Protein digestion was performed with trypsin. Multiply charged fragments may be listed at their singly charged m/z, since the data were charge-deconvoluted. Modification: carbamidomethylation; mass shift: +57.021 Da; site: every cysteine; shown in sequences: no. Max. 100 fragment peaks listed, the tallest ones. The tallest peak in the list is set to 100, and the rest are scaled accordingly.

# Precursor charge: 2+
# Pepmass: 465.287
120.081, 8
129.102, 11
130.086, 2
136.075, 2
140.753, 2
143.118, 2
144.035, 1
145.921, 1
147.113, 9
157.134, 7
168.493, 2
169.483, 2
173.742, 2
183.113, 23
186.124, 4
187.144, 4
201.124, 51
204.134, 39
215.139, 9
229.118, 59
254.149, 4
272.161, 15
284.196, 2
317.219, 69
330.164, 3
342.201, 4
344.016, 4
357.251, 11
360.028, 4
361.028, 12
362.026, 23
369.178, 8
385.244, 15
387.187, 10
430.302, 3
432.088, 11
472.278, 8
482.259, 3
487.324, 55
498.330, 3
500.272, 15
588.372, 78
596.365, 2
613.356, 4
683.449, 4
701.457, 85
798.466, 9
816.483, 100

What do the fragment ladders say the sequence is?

Precursor: m/z 465.287; charge: 2+; neutral mass: 928.559 Da.

Stepping through the y ions from the C-terminus, beginning from water plus a proton (19.018):
y1 147.113: +128.095 = K
y2 204.134: +57.021 = G
y3 317.219: +113.085 = L/I
y4 430.302: +113.083 = L/I
y5 487.324: +57.022 = G
y6 588.372: +101.048 = T
y7 701.457: +113.085 = L/I
Taking the last y ion from MH+ leaves 228.11 = a gap, perhaps D + L/I, or E + V, or M + P

b ladder (N-terminus first), start = proton (1.007):
b2 229.118: +228.111 = a gap, perhaps D + L/I, or E + V, or M + P
b3 342.201: +113.083 = L/I
b5 500.272: +158.071 = a gap, perhaps A + S, or G + T
b6 613.356: +113.084 = L/I
What is left from the last b ion to MH+ less water: 298.20 = residues not identified by this step

Result: <gap 228.111>LTGLLGK, incomplete where a mass is shown. Read L as L or I.

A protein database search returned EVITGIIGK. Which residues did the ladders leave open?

228.111 = EV (calculated 228.111)
Whole peptide: calculated 928.559 Da, measured 928.559.

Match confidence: 99%
Fragment annotation: 701.457 = y7+ | 588.372 = y6+ | 317.219 = y3+ | 229.118 = b2+ | 487.324 = y5+ | 201.124 = a2+ | 204.134 = y2+ | 272.161 = internal-ITG | 385.244 = internal-ITGI | 500.272 = b5+ | 129.102 = y1-H2O+ | 215.139 = internal-IT | 147.113 = y1+ | 472.278 = a5+ | 187.144 = internal-IT-CO | 254.149 = internal-ITG-H2O | 683.449 = y7-H2O+ | 342.201 = b3+ | 613.356 = b6+ | 186.124 = y2-H2O+ | 430.302 = y4+ | 482.259 = b5-H2O+ | 284.196 = internal-GII | 130.086 = y1-NH3+